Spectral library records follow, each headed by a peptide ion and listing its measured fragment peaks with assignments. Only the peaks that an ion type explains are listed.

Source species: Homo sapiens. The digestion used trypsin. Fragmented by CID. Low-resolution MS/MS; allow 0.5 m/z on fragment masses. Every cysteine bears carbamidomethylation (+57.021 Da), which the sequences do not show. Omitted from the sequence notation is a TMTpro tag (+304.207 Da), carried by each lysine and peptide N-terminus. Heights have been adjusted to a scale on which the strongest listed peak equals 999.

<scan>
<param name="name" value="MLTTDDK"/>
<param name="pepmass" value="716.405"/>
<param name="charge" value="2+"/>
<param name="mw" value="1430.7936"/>
<mz_array>408.28 436.35 451.46 521.52 549.48 566.53 650.48 681.52 707.62 782.52 866.66 867.62 883.67 884.70 981.71 982.55 996.72 997.62</mz_array>
<intensity_array>66 358 992 56 322 606 252 184 554 266 701 90 401 71 999 185 497 50</intensity_array>
<ann>"a1+" "b1+" "y1+" "a2+" "b2+" "y2+" "b3+" "y3+" "precursor-H2O++" "y4+" "b5+" "b5+ isotope" "y5+" "y5+ isotope" "b6+" "b6+ isotope" "y6+" "y6+ isotope"</ann>
</scan>
Confidence in the match: confident, 99%

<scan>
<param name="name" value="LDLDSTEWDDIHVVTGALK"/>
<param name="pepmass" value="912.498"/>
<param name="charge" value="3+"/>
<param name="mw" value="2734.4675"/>
<mz_array>451.47 533.41 564.66 565.48 621.62 635.60 692.63 693.83 761.62 793.73 794.80 864.18 873.21 892.79 893.69 922.69 949.73 972.31 988.22 991.82 992.90 1013.75 1022.82 1042.21 1051.19 1060.82 1078.88 1086.96 1102.37 1143.33 1380.00 1608.07 1609.10</mz_array>
<intensity_array>236 75 285 53 81 100 330 72 138 501 79 66 999 596 97 455 44 522 123 159 52 324 280 71 109 65 147 338 85 486 59 256 59</intensity_array>
<ann>"y1+" "b2+" "y2+" "y2+ isotope" "y9++" "y3+" "y4+" "y4+ isotope" "b4+" "y5+" "y5+ isotope" "b12-H2O++" "b12++" "y6+" "y6+ isotope" "b13++" "b6+" "b14++" "y15++" "y7+" "y7+ isotope" "b15-H2O++" "b15++" "b16-H2O++" "b16++" "b7-H2O+" "b7+" "b17++" "y17++" "b18++" "b9+" "b11+" "b11+ isotope"</ann>
</scan>
Confidence in the match: confident, 99%